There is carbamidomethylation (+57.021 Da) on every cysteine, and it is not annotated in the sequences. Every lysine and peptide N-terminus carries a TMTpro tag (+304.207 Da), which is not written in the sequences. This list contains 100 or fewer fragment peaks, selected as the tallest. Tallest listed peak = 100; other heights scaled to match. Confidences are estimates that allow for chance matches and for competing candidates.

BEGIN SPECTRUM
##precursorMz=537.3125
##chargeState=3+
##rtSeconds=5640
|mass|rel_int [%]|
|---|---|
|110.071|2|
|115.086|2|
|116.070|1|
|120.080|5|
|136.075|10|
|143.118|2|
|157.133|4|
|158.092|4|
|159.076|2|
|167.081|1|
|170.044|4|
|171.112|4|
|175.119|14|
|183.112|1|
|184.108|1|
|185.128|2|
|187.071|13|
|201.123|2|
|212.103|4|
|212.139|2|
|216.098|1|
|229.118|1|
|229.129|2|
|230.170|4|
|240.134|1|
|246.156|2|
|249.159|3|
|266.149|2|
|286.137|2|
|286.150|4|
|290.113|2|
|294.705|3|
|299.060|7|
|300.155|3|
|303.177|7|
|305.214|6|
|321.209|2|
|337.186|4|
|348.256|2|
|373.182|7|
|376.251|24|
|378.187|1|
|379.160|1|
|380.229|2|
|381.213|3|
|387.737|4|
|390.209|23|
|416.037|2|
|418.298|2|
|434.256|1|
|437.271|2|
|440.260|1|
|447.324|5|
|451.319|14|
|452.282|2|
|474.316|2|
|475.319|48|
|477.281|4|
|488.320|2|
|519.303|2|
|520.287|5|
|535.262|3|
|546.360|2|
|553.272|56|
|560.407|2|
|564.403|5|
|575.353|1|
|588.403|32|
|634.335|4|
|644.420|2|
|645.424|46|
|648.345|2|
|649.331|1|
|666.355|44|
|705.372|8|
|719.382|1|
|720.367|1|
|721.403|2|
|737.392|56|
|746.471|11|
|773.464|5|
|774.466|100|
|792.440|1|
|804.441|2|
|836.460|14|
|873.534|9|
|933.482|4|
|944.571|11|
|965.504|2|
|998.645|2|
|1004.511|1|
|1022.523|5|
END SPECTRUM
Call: AVLGEVALYSGAR
How sure: 99%
PTMs: only the fixed ones; Chemical formula: C66[13C]7H121N17[15N]2O21; Precursor mass error: -0.2 ppm; Intensity explained: 81%; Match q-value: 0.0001; Protein match: Valine--tRNA ligase (Vars1, Q9Z1Q9); Protein positions: 202-214; Precursor neutral mass: 1608.916 Da; Order not shown by the fragments: none
Annotation:
imm(Y) 136.075
int. LG-28 143.118
int. AL-28 157.133
y1-17 158.092
int. GE-28 159.076
int. LG 171.112
y1 175.119
int. AL 185.128
int. GE 187.071
int. EV-28 201.123
int. SGA 216.098
int. EV 229.118
y2-17 229.129
y2 246.156
int. GEV 286.137
y3-17 286.150
int. LGE 300.155
y3 303.177
cleaved tag 305.214
a1 348.256
y4-17 373.182
b1 376.251
int. YSGA 379.160
y4 390.209
a2 447.324
b2 475.319
y5-18 535.262
y5 553.272
a3 560.407
b3 588.403
b4 645.424
y6-18 648.345
y6-17 649.331
y6 666.355
y7-18 719.382
y7-17 720.367
y7 737.392
a5 746.471
b5 774.466
y8 836.460
b6 873.534
b7 944.571
y9 965.504
y10-18 1004.511
y10 1022.523
Probably mixed in: AEEAVELLK, charge 3, m/z 537.33; its peaks: y1 451.319, y2 564.403, b3 634.335, b4 705.372, b5 804.441, b6 933.482

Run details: This one is from Mus musculus. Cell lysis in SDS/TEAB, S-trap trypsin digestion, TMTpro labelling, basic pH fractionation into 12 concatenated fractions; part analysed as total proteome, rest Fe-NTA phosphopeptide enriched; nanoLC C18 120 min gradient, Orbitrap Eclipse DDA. Conditions of this sample: material: chondrocytes; extract: total protein (unenriched); fraction: 10. Protease used: trypsin.